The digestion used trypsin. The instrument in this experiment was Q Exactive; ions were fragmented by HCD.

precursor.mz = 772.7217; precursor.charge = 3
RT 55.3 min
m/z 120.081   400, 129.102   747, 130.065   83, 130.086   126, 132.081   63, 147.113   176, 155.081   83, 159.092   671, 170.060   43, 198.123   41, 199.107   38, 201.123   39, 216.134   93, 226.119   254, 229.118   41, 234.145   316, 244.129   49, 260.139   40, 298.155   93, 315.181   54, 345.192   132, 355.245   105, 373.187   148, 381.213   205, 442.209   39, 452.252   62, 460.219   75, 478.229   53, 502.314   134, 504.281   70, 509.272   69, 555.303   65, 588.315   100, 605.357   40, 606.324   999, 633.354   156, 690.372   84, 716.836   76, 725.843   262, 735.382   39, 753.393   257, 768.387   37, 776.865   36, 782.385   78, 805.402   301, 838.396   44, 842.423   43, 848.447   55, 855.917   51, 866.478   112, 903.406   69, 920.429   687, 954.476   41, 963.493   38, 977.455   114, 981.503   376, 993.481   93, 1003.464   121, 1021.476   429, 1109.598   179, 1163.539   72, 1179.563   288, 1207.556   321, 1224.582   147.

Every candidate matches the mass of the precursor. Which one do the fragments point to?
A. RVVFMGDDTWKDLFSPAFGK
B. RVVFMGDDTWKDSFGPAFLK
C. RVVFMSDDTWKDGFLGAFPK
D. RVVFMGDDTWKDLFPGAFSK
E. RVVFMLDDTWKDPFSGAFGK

The answer is RVVFMGDDTWKDLFPGAFSK, option D.

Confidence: 99%
Fragment assignments: 120.081 -> b(2)-17^2 | 129.102 -> y(1)-18 | 130.086 -> y(1)-17 | 147.113 -> y(1) | 155.081 -> internal-PG | 159.092 -> imm(W) | 201.123 -> internal-DL-28 | 216.134 -> y(2)-18 | 226.119 -> internal-PGA | 229.118 -> internal-DL | 234.145 -> y(2) | 244.129 -> internal-KD | 315.181 -> internal-WK | 355.245 -> b(3) | 373.187 -> internal-FPGA | 381.213 -> y(3) | 452.252 -> y(4) | 460.219 -> internal-PGAFS | 502.314 -> b(4) | 504.281 -> internal-KDLF | 509.272 -> y(5) | 555.303 -> y(10)^2 | 588.315 -> y(6)-18 | 605.357 -> a(5) | 606.324 -> y(6) | 633.354 -> b(5) | 690.372 -> b(6) | 716.836 -> b(12)-18^2 | 725.843 -> b(12)^2 | 735.382 -> y(7)-18 | 753.393 -> y(7) | 782.385 -> b(13)^2 | 805.402 -> b(7) | 855.917 -> b(14)^2 | 866.478 -> y(8) | 903.406 -> b(8)-17 | 920.429 -> b(8) | 963.493 -> y(9)-18 | 981.503 -> y(9) | 993.481 -> a(9) | 1003.464 -> b(9)-18 | 1021.476 -> b(9) | 1109.598 -> y(10) | 1179.563 -> a(10) | 1207.556 -> b(10)